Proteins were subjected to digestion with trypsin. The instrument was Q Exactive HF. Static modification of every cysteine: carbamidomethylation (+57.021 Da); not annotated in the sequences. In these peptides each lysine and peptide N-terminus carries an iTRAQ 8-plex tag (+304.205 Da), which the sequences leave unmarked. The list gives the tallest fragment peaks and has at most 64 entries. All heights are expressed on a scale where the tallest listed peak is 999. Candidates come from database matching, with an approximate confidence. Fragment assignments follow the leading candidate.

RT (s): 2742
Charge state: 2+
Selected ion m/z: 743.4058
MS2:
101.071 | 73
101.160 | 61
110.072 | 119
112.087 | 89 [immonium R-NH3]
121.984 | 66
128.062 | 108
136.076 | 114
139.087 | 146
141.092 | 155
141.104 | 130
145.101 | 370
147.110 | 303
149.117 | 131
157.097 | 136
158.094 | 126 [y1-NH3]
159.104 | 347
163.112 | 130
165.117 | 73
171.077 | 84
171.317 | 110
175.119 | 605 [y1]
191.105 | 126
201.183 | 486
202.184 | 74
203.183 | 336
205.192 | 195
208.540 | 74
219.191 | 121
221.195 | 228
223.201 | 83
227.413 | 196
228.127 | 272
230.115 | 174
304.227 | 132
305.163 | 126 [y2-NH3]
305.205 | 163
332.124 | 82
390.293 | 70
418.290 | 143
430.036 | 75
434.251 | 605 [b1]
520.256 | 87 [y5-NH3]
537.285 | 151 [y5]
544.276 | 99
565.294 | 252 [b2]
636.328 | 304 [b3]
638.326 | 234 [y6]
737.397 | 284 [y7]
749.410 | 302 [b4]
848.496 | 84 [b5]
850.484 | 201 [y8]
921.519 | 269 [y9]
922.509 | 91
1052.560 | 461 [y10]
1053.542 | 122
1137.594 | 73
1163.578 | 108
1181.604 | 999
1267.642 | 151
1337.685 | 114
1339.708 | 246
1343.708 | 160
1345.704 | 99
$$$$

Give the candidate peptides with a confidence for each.
EMALVTSAGFR
Est. probability: 99%

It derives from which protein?
Beta-hexosaminidase (HEXA, A0A8C2PIQ2), residues 403 to 413.